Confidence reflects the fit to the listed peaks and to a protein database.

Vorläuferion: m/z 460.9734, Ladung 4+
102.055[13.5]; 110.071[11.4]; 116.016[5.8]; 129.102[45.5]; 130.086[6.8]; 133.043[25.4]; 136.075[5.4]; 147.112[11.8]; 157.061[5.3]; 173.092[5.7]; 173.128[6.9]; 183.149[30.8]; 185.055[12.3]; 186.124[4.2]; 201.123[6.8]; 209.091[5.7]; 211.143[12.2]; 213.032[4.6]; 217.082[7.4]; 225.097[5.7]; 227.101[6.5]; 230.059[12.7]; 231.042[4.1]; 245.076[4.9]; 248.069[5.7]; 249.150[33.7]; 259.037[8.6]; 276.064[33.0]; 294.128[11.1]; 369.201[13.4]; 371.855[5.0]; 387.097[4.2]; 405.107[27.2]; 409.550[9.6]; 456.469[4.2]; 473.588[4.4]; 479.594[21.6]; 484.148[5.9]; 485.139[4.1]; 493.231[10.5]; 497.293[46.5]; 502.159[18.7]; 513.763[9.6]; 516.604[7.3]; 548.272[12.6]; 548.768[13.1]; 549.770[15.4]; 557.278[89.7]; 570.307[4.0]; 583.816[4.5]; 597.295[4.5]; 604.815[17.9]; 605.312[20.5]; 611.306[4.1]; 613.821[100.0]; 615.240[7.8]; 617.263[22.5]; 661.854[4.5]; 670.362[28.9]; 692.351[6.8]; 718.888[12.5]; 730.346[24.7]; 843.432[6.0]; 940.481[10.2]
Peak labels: 147.112 y1 +K, 497.293 y4 +HRG, 249.150 y4++, 513.763 y9++, 557.278 y10++ +S, 371.855 y10+++, 613.821 y11++ +L, 409.550 y11+++, 670.362 y12++ +I, 718.888 y13++ +P, 479.594 y13+++, 276.064 b2 +C(+57.02)D, 405.107 b3 +E, 502.159 b4 +P, 615.240 b5 +I, 129.102 y1-H2O, 130.086 y1-NH3, 186.124 y2-H2O, 548.272 y10-H2O++, 548.768 y10-NH3++, 604.815 y11-H2O++, 605.312 y11-NH3++, 661.854 y12-NH3++, 387.097 b3-H2O, 484.148 b4-H2O, 133.043 a1, 248.069 a2, 456.469 parent-H2O++++, 173.128 int(LS-CO), 183.149 int(PI-CO), 201.123 int(LS), 209.091 int(EP-H2O), 211.143 int(PI), 217.082 int(DE-CO), 227.101 int(EP), 245.076 int(DE), 102.055 immonium E, 110.071 immonium H
Possible identities:
1. C(+57.02)DEPILSNRSGDHRGK [0.99]
PTMs: carbamidomethylation on C1 | Elemental formula: C73H121N27O27S | Monoisotopic mass: 1839.8646 Da | Share of listed intensity explained: 77% | Backbone bonds with an ion: 8 of 15 | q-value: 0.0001 | Species: Homo sapiens | Measured neutral mass: 1839.864 Da | Order taken from the database: C1-D2, N8-D12, H13-G15

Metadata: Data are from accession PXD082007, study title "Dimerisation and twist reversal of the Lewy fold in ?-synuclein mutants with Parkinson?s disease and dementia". Species of origin: Homo sapiens. Sample conditions: material: brain; extract: sarkosyl-insoluble fraction; method: label-free LC-MS/MS, Q Exactive Plus. The protease here was trypsin. Fragmentation used: HCD.